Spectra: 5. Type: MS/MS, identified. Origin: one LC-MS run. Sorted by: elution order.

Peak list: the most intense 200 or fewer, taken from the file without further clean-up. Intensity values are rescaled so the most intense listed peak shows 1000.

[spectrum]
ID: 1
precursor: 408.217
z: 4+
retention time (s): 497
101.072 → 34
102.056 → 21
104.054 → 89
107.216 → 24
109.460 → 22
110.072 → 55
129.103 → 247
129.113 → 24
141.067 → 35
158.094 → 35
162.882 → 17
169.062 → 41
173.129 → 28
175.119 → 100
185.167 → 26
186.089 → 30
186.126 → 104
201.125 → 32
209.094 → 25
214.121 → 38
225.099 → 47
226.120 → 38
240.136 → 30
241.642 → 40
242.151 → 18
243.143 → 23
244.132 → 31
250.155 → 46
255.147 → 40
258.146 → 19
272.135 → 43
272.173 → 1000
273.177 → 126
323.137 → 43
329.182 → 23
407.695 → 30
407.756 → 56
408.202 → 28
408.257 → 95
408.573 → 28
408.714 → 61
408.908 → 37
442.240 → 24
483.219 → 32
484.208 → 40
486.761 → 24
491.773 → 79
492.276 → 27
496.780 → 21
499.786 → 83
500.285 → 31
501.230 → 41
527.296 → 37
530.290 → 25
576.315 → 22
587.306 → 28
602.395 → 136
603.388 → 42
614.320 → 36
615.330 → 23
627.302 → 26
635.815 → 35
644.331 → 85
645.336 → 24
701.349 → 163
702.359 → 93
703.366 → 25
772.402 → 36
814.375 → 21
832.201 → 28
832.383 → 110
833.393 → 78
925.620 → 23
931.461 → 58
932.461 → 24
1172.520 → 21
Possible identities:
1) ANNKVMSIQEKDPR (0.99)
Formula: C67H116N22O23S | Calculated mass: 1628.8304 Da | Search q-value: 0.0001 | Precursor neutral mass: 1628.839 Da
Assignments: y1 at 175.119, y2 at 272.173, y4++ at 258.146, y5 at 644.331, y6 at 772.402, y8++ at 486.761, b2 at 186.089, b5 at 527.296, y2-NH3 at 255.147, y5-NH3 at 627.302, b2-NH3 at 169.062, a2 at 158.094, a3 at 272.135, int. SI-CO at 173.129, int. SI at 201.125, int. IQ at 242.151, int. KD at 244.132, int. SIQ at 329.182, int. QEKD at 501.230, Imm-Q at 101.072, Imm-E at 102.056, Imm-M at 104.054, Imm-R at 129.113, y2 isotope at 273.177, y5 isotope at 645.336

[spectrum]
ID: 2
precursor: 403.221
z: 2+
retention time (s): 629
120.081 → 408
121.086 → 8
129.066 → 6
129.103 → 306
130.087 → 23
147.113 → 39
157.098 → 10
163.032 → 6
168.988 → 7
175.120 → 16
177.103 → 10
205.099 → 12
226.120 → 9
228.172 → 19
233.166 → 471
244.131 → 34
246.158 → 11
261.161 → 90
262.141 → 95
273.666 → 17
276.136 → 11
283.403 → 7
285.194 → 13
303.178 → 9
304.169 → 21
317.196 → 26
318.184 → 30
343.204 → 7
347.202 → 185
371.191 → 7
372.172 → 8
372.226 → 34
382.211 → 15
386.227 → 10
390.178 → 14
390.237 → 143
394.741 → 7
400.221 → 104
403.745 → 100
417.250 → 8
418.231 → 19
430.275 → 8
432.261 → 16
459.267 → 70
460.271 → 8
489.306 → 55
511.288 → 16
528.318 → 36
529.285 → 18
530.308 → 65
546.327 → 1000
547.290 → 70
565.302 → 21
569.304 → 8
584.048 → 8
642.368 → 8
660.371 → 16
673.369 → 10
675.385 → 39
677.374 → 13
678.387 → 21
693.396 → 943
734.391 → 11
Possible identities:
1) AGFAGVQR (0.90)
Formula: C35H56N12O10 | Calculated mass: 804.4242 Da | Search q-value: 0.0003 | Precursor neutral mass: 804.427 Da
Assignments: y1 at 175.120, y2 at 303.178, y4 at 459.267, y5 at 530.308, y6 at 677.374, y7 at 734.391, b2 at 129.066, b3 at 276.136, Imm-F at 120.081, Imm-F isotope at 121.086, y4 isotope at 460.271
Another precursor seems to contribute: IFGVKDK/2 at m/z 403.74, with y1 at 147.113, b2 at 261.161, y2 at 262.141, b3 at 318.184, y3 at 390.237, b4 at 417.250, y4 at 489.306, y5 at 546.327, b6 at 660.371, y6 at 693.396

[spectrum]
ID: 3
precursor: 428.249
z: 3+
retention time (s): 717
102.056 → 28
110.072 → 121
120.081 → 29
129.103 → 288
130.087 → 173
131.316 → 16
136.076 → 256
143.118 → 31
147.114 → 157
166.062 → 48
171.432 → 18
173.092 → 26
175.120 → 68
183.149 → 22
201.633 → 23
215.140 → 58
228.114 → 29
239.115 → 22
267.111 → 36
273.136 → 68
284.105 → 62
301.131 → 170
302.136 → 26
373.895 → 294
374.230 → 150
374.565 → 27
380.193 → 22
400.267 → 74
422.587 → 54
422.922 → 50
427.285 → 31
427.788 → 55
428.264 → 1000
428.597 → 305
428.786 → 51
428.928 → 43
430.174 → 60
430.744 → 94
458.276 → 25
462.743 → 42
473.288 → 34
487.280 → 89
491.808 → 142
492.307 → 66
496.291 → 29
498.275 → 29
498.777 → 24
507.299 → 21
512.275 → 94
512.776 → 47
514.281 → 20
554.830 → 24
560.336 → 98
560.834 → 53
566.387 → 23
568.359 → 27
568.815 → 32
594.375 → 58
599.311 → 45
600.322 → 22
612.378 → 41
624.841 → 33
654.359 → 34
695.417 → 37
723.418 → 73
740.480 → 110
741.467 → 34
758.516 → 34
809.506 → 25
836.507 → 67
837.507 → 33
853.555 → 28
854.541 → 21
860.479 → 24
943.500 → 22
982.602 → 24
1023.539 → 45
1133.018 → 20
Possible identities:
1) YHEIPRAGVLK (0.99)
Formula: C59H95N17O15 | Calculated mass: 1281.7194 Da | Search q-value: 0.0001 | Precursor neutral mass: 1281.725 Da
Assignments: y1 at 147.114, y7 at 740.480, y8 at 853.555, y9 at 982.602, y9++ at 491.808, y10++ at 560.336, y10+++ at 373.895, b2 at 301.131, b3 at 430.174, b8++ at 462.743, b9 at 1023.539, b9++ at 512.275, b10++ at 568.815, y1-H2O at 129.103, y1-NH3 at 130.087, a2 at 273.136, int. HE-CO at 239.115, int. HE at 267.111, int. HEI at 380.193, int. EIPR at 496.291, int. PRAGVL at 594.375, Imm-E at 102.056, Imm-H at 110.072, Imm-Y at 136.076, b2 isotope at 302.136, y10+++ isotope at 374.230, y10+++ 2nd isotope at 374.565, y9++ isotope at 492.307, b9++ isotope at 512.776, y10++ isotope at 560.834

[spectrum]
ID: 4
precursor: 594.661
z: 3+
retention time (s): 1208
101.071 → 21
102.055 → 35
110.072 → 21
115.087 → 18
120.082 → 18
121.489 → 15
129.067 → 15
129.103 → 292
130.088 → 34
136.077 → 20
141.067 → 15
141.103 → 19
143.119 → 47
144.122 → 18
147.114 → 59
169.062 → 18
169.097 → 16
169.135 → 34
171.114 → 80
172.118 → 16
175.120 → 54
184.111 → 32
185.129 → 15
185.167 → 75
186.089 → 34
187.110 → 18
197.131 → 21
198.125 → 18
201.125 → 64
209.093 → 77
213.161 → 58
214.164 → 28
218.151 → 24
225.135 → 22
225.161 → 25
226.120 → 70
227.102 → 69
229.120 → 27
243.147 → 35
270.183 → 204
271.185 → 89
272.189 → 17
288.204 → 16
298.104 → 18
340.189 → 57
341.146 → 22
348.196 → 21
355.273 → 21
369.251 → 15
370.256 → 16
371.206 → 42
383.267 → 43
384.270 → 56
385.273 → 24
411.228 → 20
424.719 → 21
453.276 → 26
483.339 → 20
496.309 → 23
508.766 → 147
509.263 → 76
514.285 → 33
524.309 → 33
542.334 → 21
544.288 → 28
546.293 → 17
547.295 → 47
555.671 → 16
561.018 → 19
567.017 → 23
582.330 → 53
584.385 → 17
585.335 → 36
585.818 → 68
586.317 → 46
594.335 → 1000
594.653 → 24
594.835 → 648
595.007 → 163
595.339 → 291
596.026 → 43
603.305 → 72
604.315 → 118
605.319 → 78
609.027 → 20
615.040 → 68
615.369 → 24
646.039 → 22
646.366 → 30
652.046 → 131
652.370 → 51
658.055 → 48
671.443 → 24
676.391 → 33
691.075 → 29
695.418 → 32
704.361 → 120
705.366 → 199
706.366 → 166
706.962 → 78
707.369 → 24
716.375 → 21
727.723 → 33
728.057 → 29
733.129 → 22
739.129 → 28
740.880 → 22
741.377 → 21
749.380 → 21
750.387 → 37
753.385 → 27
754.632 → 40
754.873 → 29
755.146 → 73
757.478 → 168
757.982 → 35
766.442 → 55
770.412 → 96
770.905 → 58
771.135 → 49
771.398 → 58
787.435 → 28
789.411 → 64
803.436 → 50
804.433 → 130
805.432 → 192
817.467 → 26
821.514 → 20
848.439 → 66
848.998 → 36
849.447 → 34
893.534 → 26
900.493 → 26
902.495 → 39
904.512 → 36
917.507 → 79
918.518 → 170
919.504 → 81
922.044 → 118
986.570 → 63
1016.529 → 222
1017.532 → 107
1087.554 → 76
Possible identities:
1) NKPELLAPAGDMEKLR (0.90)
Formula: C77H132N22O24S | Calculated mass: 1780.9506 Da | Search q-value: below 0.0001 | Precursor neutral mass: 1780.961 Da
Assignments: y1 at 175.120, y2 at 288.204, y5 at 676.391, y7 at 848.439, y7++ at 424.719, y9 at 1016.529, y9++ at 508.766, y10 at 1087.554, y10++ at 544.288, y14++ at 770.412, b2 at 243.147, b5 at 582.330, b6 at 695.418, b7 at 766.442, b15++ at 804.433, b2-H2O at 225.135, b2-NH3 at 226.120, b9-NH3 at 917.507, int. PEL at 340.189, int. PAGD at 341.146, int. PELL at 453.276, int. PELLA at 524.309, Imm-E at 102.055, y9++ isotope at 509.263, y7 isotope at 849.447, y9 isotope at 1017.532

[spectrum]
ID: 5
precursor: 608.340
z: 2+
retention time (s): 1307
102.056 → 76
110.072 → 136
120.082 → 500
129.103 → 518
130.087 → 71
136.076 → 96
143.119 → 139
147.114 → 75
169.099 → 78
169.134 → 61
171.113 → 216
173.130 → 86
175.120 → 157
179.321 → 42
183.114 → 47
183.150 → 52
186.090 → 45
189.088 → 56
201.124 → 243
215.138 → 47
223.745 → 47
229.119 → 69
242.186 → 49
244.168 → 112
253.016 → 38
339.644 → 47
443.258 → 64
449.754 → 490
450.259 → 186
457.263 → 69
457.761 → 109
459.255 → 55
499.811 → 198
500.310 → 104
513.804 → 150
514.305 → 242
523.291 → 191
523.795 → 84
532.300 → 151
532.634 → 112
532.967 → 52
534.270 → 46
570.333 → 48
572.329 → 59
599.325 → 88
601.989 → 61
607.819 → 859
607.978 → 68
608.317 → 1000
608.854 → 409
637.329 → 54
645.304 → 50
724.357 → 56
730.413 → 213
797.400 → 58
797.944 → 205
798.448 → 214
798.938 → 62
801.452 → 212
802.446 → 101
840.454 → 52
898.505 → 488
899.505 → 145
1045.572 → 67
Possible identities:
1) AVFPAGTLSGAPK (0.90)
Formula: C56H90N14O16 | Calculated mass: 1214.6659 Da | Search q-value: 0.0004 | Precursor neutral mass: 1214.665 Da
Assignments: y1 at 147.114, y2 at 244.168, y5 at 459.255, y8 at 730.413, y9 at 801.452, y10 at 898.505, y10++ at 449.754, y11 at 1045.572, y11++ at 523.291, b2 at 171.113, y1-H2O at 129.103, y1-NH3 at 130.087, a2 at 143.119, int. PA at 169.099, int. LS-CO at 173.130, int. LS-H2O at 183.114, int. LS at 201.124, int. TL at 215.138, Imm-F at 120.082, y10++ isotope at 450.259, y11++ isotope at 523.795, y10 isotope at 899.505

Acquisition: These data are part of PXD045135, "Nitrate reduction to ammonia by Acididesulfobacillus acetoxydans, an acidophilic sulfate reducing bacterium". Sample origin: Acididesulfobacillus acetoxydans. Recorded for this sample: strain: DSM 29876; material: cells; medium: anoxic basal medium with glycerol and yeast extract; time: mid-exponential phase; treatment: sulfate as electron acceptor (20 mM sulfate). The sample was digested using trypsin. The fragmentation method was HCD, and the measurements were made on Orbitrap Exploris 480.